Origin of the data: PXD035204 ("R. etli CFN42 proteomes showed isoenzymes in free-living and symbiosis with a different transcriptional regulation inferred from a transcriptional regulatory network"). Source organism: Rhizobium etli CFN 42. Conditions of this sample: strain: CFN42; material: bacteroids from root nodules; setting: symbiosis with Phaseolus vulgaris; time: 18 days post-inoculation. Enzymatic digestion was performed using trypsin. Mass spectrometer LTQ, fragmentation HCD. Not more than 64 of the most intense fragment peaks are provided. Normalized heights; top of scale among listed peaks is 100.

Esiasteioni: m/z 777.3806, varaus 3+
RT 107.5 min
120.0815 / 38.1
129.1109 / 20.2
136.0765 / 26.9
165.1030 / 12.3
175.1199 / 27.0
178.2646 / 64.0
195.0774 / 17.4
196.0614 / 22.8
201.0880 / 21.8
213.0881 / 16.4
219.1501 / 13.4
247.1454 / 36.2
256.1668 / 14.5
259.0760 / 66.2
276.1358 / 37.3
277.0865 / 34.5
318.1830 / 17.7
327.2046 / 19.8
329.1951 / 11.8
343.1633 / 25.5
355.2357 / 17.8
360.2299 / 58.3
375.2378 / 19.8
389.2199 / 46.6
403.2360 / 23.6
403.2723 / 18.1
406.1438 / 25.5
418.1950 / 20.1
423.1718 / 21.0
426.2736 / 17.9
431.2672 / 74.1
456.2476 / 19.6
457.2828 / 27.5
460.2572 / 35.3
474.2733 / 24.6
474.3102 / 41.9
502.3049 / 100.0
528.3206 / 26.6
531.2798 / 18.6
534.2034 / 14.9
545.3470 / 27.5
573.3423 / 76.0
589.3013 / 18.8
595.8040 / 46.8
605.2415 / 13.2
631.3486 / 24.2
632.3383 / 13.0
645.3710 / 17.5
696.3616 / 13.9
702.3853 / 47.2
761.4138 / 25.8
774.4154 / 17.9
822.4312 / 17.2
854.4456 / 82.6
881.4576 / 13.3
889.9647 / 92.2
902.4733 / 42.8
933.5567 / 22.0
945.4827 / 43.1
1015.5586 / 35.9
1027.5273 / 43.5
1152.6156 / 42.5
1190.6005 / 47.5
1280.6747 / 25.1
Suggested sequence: EM[+15.9949]FQAGELQQHLQENGVTVR
ID confidence: 99%
Molecular formula: C98H156N30O34S | Intensity explained: 41% | Protein: Glutaredoxin (grlA, Q2K7V2) | Position in protein: 89-108 | Protein's organism: Rhizobium etli
Matched peaks: 120.0815: imm(F); 175.1199: y1; 213.0881: b2-CH4SO; 259.0760: b2-H2O; 277.0865: b2; 375.2378: y3; 406.1438: b3-H2O; 423.1718: int(M[+15.9949]FQ); 457.2828: y4-NH3; 474.3102: y4; 534.2034: b4-H2O; 605.2415: b5-H2O; 645.3710: y6; 696.3616: y12-NH3²⁺; 761.4138: y13²⁺; 774.4154: y7; 854.4456: y15²⁺; 881.4576: y16-NH3²⁺; 889.9647: y16²⁺; 902.4733: y8; 945.4827: y17-NH3²⁺; 1015.5586: y9; 1027.5273: y18²⁺; 1152.6156: y10; 1280.6747: y11